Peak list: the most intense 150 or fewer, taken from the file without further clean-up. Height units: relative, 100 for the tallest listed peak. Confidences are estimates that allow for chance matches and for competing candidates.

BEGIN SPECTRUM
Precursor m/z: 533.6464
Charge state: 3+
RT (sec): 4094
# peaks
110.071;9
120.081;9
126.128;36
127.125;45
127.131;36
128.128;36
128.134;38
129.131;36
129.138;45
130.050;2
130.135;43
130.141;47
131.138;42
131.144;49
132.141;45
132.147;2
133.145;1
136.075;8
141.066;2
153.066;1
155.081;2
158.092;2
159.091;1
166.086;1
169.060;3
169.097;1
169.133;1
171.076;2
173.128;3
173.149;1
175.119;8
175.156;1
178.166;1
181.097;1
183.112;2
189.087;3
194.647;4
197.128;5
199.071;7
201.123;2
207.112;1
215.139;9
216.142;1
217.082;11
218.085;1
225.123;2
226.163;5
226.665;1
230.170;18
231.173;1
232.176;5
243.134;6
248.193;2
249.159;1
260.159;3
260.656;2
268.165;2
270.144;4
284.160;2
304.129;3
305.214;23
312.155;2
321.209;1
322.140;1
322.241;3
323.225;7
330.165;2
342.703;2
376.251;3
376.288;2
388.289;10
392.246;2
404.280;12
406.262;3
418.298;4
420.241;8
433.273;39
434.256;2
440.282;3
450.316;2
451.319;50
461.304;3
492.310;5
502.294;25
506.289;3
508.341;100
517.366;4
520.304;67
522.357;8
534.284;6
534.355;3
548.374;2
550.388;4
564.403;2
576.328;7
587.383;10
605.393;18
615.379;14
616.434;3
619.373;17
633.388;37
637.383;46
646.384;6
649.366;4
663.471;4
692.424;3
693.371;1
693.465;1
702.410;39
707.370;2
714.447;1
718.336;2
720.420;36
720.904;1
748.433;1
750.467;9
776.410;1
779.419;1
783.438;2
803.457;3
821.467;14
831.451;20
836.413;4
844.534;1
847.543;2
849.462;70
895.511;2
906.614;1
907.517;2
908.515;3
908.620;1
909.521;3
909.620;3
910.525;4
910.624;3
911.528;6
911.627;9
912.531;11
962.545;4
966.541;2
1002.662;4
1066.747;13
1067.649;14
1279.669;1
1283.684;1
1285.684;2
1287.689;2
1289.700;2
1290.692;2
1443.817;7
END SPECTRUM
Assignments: 451.319 is y1; 226.163 is y1^2; 508.341 is y2; 637.383 is y3; 750.467 is y4; 966.541 is y6; 433.273 is b1; 520.304 is b2; 633.388 is b3; 720.420 is b4; 849.462 is b5; 962.545 is b6; 619.373 is y3-H2O; 502.294 is b2-H2O; 615.379 is b3-H2O; 702.410 is b4-H2O; 831.451 is b5-H2O; 492.310 is a2; 605.393 is a3; 692.424 is a4; 821.467 is a5; 173.128 is int. SI-CO; 183.112 is int. SI-H2O; 189.087 is int. SE-CO; 199.071 is int. SE-H2O; 201.123 is int. SI; 215.139 is int. EL-CO; 217.082 is int. SE; 225.123 is int. EL-H2O; 243.134 is int. EL; 312.155 is int. ISE-H2O; 330.165 is int. ISE; 305.214 is whole tag; 126.128 is reporter ion; 127.125 is reporter ion; 127.131 is reporter ion; 128.128 is reporter ion; 128.134 is reporter ion; 129.131 is reporter ion; 129.138 is reporter ion; 130.135 is reporter ion; 130.141 is reporter ion; 131.138 is reporter ion; 131.144 is reporter ion; 132.141 is reporter ion; 132.147 is reporter ion; 133.145 is reporter ion; 216.142 is int. EL-CO M+1; 218.085 is int. SE M+1; 226.665 is y1^2 M+1
ID: [+304.2071]-QSISELEGK[+304.2071] (99%)
Modified residues: a TMTpro tag on the N-terminus and a TMTpro tag on K9
Chemical formula: C57[13C]14H121N13[15N]4O23
Calculated mass: 1597.9172 Da
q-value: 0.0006
Organism: Mus musculus
Order not fixed by the main ion series: none

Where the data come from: The sample under study is from Mus musculus. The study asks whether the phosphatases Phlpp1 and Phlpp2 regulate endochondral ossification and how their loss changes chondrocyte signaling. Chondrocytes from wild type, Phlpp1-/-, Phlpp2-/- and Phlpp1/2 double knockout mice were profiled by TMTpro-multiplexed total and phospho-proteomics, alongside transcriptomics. Sample details: material: chondrocytes; extract: total protein (unenriched); fraction: 12. Proteolysis: trypsin. The measurements were made on Orbitrap Fusion Lumos.